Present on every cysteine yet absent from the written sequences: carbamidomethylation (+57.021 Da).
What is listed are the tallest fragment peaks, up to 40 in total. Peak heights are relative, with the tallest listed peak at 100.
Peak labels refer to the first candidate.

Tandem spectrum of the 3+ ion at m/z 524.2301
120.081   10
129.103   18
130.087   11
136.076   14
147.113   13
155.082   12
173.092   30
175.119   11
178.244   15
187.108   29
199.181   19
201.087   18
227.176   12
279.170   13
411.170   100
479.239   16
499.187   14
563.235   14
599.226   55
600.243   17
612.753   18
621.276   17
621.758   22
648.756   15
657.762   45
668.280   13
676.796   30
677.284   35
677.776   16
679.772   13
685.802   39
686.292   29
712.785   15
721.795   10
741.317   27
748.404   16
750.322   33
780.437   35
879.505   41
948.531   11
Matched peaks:
120.081  imm. F
129.103  y1-H2O
130.087  y1-NH3
136.076  imm. Y
147.113  y1
173.092  a2
201.087  b2
621.276  y10++
676.796  y11-H2O++
677.284  y11-NH3++
685.802  y11++
741.317  y12-H2O++
750.322  y12++
Top candidate: AEEIFAGYYDVQK plus a calcium ion in place of two protons (+37.947 Da), site not determined (40%)
Measured neutral mass: 1569.668 Da

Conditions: The origin of the sample is Moorella thermoacetica ATCC 39073. Sample details: strain: ATCC 39073. The protease here was trypsin. The spectra come from Orbitrap Fusion Lumos, and fragmentation was by HCD.